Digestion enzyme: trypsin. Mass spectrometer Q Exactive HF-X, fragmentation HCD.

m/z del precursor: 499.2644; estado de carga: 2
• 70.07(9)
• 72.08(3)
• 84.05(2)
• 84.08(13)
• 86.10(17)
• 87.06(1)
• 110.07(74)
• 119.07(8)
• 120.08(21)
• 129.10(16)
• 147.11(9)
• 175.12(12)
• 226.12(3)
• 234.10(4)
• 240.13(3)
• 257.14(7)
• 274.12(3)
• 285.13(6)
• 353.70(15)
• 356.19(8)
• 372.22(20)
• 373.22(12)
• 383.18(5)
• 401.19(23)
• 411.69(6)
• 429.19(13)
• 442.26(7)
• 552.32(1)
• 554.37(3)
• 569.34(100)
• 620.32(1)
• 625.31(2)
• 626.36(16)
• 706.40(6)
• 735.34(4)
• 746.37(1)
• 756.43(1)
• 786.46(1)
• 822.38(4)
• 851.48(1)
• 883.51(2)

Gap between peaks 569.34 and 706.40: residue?
The residue mass of histidine (H) is 137.06, which matches the gap of 137.06.

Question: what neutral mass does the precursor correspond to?
That works out to 996.514 Da: (m/z − 1.00728) × 2.

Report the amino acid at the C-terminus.
R, arginine.

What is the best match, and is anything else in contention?
GSFHPVPTR - 99%

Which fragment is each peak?
175.12	y1
373.22	y3
569.34	y5
706.40	y6
353.70	y6 2+
429.19	b4
625.31	b6
356.19	y3-NH3
552.32	y5-NH3
274.12	b3-H2O
401.19	a4
257.14	FH-CO internal
285.13	FH internal
70.07	P immonium
72.08	V immonium
110.07	H immonium
120.08	F immonium

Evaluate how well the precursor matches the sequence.
theoretical_mz=499.2643; error=+0.1 ppm.

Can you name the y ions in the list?
y1, y3, y5 and y6.

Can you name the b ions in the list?
b4 and b6.

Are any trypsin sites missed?
None.